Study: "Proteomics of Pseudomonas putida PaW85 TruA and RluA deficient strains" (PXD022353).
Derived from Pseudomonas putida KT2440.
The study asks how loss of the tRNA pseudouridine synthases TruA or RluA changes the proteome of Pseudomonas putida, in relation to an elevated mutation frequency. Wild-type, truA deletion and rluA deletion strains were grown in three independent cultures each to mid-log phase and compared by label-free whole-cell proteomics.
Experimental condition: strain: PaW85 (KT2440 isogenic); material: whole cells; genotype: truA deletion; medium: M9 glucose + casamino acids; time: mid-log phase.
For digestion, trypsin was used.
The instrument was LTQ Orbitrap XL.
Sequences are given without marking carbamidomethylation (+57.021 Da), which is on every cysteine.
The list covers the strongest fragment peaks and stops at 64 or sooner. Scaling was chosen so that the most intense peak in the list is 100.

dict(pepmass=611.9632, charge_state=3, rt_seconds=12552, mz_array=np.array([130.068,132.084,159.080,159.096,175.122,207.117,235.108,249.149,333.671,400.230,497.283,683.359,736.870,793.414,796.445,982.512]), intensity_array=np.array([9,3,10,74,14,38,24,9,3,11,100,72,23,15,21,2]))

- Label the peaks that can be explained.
  175.122  y1
207.117  a2
235.108  b2
249.149  y4^2
333.671  y5-NH3^2
400.230  y3
497.283  y4
683.359  y5
796.445  y6
982.512  y7

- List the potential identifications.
  1) SFVESACAWIWPPQR [almost certain, 99%]

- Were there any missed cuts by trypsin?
  No, none.